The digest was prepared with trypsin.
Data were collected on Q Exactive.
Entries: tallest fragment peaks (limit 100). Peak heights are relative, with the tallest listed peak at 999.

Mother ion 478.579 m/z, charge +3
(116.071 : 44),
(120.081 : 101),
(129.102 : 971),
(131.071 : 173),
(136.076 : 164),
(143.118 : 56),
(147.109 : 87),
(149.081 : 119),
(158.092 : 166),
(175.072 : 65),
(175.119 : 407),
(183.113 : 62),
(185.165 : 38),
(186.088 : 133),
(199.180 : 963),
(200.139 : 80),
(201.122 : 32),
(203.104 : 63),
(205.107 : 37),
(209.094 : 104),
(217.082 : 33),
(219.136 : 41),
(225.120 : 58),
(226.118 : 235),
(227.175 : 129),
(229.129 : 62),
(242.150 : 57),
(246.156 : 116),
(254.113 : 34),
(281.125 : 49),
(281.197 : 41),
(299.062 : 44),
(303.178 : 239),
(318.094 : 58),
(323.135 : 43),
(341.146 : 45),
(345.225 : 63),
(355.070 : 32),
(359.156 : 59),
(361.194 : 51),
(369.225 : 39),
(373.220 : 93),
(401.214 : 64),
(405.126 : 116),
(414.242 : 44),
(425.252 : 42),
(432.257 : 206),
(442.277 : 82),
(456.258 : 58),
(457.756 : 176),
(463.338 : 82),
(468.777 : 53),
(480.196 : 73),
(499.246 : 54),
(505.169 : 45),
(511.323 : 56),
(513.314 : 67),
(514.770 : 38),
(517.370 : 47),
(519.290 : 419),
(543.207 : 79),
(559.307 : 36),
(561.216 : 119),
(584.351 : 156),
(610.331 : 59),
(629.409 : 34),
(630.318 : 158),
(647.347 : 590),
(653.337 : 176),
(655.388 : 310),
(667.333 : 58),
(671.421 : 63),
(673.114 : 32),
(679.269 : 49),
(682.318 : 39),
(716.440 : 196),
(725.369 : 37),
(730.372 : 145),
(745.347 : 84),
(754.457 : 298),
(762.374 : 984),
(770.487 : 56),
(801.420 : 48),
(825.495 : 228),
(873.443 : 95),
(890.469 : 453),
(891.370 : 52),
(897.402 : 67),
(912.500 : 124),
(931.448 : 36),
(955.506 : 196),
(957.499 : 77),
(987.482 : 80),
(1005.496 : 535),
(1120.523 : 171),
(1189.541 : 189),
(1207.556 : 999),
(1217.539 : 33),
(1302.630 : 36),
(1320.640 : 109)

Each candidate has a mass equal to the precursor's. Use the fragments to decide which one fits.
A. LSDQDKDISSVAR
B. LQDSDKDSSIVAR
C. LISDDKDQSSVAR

Select C (LISDDKDQSSVAR). A count of matched b and y ions gives 8 for A, 6 for B and 13 for C.

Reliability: almost certain, 99%
Fragment matches:
175.12	y1
246.16	y2
345.23	y3
432.26	y4
519.29	y5
647.35	y6
762.37	y7
890.47	y8
1005.50	y9
1120.52	y10
1207.56	y11
1320.64	y12
227.18	b2
158.09	y1-NH3
229.13	y2-NH3
414.24	y4-H2O
745.35	y7-NH3
873.44	y8-NH3
987.48	y9-H2O
1189.54	y11-H2O
1302.63	y12-H2O
199.18	a2
175.07	int SS
183.11	int IS-H2O
201.12	int IS
318.09	int SDD
359.16	int DDK